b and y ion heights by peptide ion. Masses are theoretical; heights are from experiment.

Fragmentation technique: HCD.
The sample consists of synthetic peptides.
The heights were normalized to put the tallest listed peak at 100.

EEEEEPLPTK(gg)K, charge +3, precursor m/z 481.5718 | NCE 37
147.113	4	y1
259.092	42	b2
294.179	22	y4++
388.135	22	b3
389.251	32	y2
490.298	27	y3
517.178	12	b4
587.351	100	y4
646.220	11	b5
700.435	2	y5
797.488	3	y6

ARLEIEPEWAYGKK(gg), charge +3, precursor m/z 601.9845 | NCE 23
261.156	7	y1
305.171	5	y4++
340.690	5	y5++
356.703	4	b6++
389.251	4	y2
405.229	8	b7++
433.730	35	y6++
446.272	32	y3
469.751	12	b8++
470.272	5	b4
546.777	57	y8++
562.790	28	b9++
583.356	17	b5
598.309	24	b10++
609.336	86	y4
679.841	3	b11++
680.373	73	y5
712.399	91	b6
809.452	3	b7
866.452	36	y6
938.494	100	b8
995.495	7	y7
1092.547	7	y8
1124.573	9	b9
1195.611	8	b10

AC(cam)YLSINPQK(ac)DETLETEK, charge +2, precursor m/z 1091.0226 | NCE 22
232.075	5	b2
377.203	13	y3
395.138	28	b3
506.246	12	y4
508.222	26	b4
595.254	12	b5
680.336	13	y11++
708.339	17	b6
720.377	4	y6
822.381	29	b7
893.957	7	y15++
964.447	14	y8
975.489	19	y16++
1047.493	6	b9
1217.598	5	b10
1359.664	100	y11
1473.707	91	y12
1586.791	14	y13
1673.823	31	y14

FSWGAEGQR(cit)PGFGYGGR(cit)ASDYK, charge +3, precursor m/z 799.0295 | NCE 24
235.108	19	b2
310.176	14	y2
421.187	3	b3
478.208	4	b4
549.246	4	b5
583.272	4	y5
688.318	5	y13++
766.860	13	y14++
830.889	9	y15++
854.400	5	y8
859.400	41	y16++
923.921	44	y17++
959.440	35	y18++
987.951	100	y19++
1080.990	32	y20++
1124.506	10	y21++
1124.988	14	b21++